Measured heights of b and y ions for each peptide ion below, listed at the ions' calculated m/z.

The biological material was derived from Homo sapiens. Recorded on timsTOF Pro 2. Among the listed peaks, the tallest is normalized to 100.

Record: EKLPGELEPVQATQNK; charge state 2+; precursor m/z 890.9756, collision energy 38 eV
371.229;62% b3
468.282;100% b4
525.303;59% b5
654.346;42% b6
885.479;72% y8
896.472;49% b8
1092.594;13% b10
1313.670;14% y12
1410.722;14% y13

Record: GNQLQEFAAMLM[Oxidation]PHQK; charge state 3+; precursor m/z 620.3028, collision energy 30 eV
300.130;84% b3
328.663;53% y5^2
412.230;100% y3
413.214;32% b4
450.725;20% y7^2
509.283;54% y4
521.762;75% y9^2
595.296;54% y10^2
656.318;61% y5
659.818;83% y11^2
723.847;57% y12^2
769.403;63% y6
780.389;52% y13^2
792.869;34% b14^2
844.418;87% y14^2
900.443;54% y7
901.440;20% y15^2
959.458;47% b9
971.480;78% y8
1042.517;72% y9
1318.628;32% y11

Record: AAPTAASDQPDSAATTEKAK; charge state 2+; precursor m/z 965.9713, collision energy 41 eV
341.182;91% b4
346.245;100% y3
412.219;64% b5
483.256;77% b6
677.383;98% y6
685.315;31% b8
813.374;31% b9
819.457;17% y8
1118.569;62% y11
1246.627;17% y12
1254.560;69% b14
1361.654;59% y13

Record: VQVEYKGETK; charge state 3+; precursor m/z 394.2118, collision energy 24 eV
228.134;34% b2
248.160;17% y2
363.195;40% y6^2
377.203;22% y3
427.716;48% y7^2
434.225;44% y4
456.245;31% b4
477.251;31% y8^2
541.280;32% y9^2
562.320;73% y5
725.383;100% y6
854.425;91% y7
953.494;19% y8